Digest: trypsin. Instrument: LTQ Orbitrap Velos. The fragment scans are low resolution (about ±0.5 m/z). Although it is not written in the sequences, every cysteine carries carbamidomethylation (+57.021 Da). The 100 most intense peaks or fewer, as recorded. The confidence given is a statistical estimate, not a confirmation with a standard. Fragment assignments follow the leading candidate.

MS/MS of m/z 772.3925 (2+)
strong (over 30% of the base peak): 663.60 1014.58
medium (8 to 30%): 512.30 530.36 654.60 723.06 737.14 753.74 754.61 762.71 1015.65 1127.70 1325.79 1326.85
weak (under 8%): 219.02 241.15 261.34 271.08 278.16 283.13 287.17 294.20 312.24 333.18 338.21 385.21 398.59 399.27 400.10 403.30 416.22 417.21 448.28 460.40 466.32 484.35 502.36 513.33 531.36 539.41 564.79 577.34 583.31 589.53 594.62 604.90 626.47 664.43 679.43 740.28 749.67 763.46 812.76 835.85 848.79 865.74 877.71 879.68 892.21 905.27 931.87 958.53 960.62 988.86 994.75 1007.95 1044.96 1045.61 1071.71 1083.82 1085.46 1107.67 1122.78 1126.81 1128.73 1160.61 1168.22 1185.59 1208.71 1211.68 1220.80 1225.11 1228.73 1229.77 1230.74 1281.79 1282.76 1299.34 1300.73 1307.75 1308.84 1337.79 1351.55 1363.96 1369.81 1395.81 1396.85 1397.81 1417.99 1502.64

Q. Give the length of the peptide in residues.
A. It contains 14 residues.

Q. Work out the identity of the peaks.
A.
- y12(2+), 663.60
- y9, 1014.58
- y9+i, 1015.65
- y12, 1325.79
- y12+i, 1326.85
- y12-H2O(2+), 654.60
- y10, 1127.70
- y13(2+), 737.14
- b5, 530.36
- b5-H2O, 512.30
- y10+i, 1128.73
- y4, 448.28
- b5+i, 531.36
- y5, 577.34
- b4, 417.21
- a5, 502.36

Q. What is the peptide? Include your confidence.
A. {"AM[Oxidation]PTLPINIEDASR": "99%"}

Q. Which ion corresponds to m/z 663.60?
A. Identity of m/z 663.60: y12(2+) - the last 12 residues (PTLPINIEDASR), charge 2+.

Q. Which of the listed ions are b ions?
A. b4 and b5.